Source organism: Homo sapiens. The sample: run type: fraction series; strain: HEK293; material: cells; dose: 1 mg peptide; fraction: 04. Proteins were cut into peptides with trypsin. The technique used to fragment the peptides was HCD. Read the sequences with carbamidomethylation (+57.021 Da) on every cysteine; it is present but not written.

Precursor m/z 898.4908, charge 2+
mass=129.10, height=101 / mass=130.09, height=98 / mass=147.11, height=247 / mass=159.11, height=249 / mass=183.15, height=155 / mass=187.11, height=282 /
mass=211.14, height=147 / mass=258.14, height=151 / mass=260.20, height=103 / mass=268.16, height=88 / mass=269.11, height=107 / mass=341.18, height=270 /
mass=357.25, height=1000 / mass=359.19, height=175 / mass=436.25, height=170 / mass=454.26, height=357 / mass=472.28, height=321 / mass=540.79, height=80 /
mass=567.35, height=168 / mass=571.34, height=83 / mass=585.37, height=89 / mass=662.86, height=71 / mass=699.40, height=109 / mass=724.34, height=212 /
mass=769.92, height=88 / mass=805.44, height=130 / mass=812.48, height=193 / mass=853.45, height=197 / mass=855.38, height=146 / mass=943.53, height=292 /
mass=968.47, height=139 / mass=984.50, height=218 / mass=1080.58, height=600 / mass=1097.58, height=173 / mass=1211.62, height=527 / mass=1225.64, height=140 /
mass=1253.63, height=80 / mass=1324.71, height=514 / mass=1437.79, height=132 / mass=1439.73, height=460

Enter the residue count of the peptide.
Number of residues: 16.

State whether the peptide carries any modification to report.
No modification to report.

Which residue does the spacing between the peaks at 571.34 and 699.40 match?
The separation is 128.06, consistent with glutamine (Q) at residue mass 128.06.

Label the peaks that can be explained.
y1-H2O (129.10), y1-NH3 (130.09), y1 (147.11), a2 (159.11), internal-PL-CO (183.15), b2 (187.11), internal-PL (211.14), b3 (258.14), y2 (260.20), internal-MH (269.11), b4-H2O (341.18), y3 (357.25), b4 (359.19), b5-H2O (454.26), b5 (472.28), y9++ (540.79), b6-H2O (567.35), y5 (571.34), b12++ (662.86), y6 (699.40), y13++ (769.92), y14++ (805.44), y7 (812.48), b8 (853.45), y8 (943.53), b9 (984.50), y9 (1080.58), b10 (1097.58), y10 (1211.62), b11 (1225.64), b12 (1324.71), y12 (1437.79), b13 (1439.73)

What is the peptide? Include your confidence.
SVATLLMHMLQVDPLK
Estimated probability: 0.99

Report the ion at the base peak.
m/z 357.25 corresponds to y3, i.e. the last 3 residues (PLK), charge 1+.

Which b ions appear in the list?
b2, b3, b4, b5, b8, b9, b10, b11, b12 and b13.

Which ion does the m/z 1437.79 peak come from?
Identity of m/z 1437.79: y12 - the last 12 residues (LLMHMLQVDPLK), charge 1+.